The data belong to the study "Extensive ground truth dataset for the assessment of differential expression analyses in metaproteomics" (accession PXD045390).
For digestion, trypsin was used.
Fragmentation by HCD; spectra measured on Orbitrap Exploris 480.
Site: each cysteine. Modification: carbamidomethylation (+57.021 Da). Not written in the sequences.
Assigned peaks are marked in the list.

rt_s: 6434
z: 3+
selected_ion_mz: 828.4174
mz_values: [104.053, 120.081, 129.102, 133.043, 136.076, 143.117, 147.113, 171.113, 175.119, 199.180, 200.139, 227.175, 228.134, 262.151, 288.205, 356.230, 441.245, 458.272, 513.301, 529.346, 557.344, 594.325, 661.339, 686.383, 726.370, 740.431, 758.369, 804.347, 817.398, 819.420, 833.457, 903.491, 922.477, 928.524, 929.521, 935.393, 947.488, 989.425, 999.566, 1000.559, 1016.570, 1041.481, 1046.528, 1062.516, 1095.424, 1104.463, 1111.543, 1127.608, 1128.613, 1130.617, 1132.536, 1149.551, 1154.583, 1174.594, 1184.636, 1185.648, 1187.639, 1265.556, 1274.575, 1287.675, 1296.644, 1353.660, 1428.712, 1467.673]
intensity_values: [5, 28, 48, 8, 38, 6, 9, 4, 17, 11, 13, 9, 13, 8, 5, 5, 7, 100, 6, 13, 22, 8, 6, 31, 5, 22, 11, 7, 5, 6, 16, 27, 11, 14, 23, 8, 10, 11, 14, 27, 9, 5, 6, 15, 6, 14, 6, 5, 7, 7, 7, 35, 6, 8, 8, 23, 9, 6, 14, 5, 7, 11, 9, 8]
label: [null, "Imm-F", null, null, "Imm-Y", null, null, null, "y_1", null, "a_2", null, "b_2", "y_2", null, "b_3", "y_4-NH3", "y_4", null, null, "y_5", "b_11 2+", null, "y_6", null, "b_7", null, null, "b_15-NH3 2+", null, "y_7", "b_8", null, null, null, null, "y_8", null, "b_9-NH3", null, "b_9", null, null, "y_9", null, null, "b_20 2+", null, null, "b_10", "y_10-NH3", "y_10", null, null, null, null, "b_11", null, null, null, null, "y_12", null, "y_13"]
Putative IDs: {"NLKPSSIYLNGFSDNFEVPVSR": "90%"}
Formula: C112H171N29O35
Calculated mass: 2482.2492 Da
Precursor mass error: -7.6 ppm
Matched intensity: 56%
Probably mixed in: LLDQGQAGDNIGALIR (2+), giving b_2 227.175, y_2 288.205, y_5 529.346, y_9 928.524, y_11 1127.608, y_12 1184.636